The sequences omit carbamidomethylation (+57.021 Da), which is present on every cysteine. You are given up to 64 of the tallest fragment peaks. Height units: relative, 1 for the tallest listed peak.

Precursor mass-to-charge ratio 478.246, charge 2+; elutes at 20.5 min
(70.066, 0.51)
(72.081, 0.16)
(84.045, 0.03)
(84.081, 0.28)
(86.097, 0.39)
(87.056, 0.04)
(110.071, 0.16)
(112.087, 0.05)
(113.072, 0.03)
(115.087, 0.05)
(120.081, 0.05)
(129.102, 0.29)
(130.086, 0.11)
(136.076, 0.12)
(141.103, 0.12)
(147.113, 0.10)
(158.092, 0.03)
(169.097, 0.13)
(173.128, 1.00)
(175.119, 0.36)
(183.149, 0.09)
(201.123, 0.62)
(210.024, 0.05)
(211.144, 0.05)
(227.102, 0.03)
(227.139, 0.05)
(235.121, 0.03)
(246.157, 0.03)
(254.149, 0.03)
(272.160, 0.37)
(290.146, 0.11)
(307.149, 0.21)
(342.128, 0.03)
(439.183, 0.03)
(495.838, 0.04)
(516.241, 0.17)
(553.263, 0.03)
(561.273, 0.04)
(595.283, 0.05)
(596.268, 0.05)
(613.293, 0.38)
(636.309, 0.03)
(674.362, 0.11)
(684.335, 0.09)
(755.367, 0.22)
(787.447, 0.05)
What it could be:
* SLAAPPEDR 0.99
Mods: none; Chemical formula: C40H66N12O15; Matched intensity: 72%; Observed mass: 954.477 Da
Peak annotations: 175.12: y(1), 290.15: y(2), 516.24: y(4), 613.29: y(5), 307.15: y(5)^2, 684.34: y(6), 755.37: y(7), 201.12: b(2), 272.16: b(3), 158.09: y(1)-17, 595.28: y(5)-18, 596.27: y(5)-17, 254.15: b(3)-18, 173.13: a(2), 141.10: AP-28 internal, 169.10: AP internal, 227.10: PE internal, 342.13: PED internal, 439.18: PPED internal, 70.07: imm P, 84.05: imm E-18, 86.10: imm L/I, 112.09: imm R-17

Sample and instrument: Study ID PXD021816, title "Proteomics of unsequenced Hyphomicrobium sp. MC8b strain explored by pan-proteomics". Sampled organism(s): Hyphomicrobium sp. MC8b. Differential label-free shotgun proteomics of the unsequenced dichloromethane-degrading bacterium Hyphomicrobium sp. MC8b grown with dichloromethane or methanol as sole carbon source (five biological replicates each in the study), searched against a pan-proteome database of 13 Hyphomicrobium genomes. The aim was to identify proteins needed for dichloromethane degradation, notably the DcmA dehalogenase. For digestion, trypsin was used. These spectra were measured on Q Exactive HF.